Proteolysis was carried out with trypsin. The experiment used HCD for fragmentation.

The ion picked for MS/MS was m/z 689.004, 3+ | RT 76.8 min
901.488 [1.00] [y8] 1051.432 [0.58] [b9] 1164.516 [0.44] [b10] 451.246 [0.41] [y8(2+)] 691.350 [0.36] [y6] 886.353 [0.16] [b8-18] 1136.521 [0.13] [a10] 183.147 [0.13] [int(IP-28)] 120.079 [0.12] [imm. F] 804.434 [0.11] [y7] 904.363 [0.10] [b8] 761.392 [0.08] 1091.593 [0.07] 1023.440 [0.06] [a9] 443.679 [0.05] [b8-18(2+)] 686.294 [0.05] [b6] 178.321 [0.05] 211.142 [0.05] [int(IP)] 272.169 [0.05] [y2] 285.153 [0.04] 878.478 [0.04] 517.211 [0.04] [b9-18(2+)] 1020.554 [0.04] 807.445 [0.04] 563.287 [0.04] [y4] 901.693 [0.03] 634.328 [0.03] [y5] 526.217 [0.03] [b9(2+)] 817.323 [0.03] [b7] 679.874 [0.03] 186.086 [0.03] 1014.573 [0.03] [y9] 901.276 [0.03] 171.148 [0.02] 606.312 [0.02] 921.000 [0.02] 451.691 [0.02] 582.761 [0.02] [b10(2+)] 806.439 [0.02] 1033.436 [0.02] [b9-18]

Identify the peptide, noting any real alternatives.
REGPMDMSFIPIGAYQPR
Estimated probability: 99%
Alternative assignments: nothing close

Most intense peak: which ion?
At m/z 901.488: y8, corresponding to the last 8 residues (PIGAYQPR), charge 1+.

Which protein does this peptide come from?
Metallo-beta-lactamase domain-containing protein (FGENESH: predicted gene_9.399, A0A0K3CKH4, Rhodotorula toruloides), residues 343 to 360 (not unique: other genes encoding it, 2).

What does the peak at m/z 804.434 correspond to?
It is y7 at m/z 804.434: the last 7 residues (IGAYQPR), charge 1+.

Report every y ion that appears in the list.
y2, y4, y5, y6, y7, y8 and y9.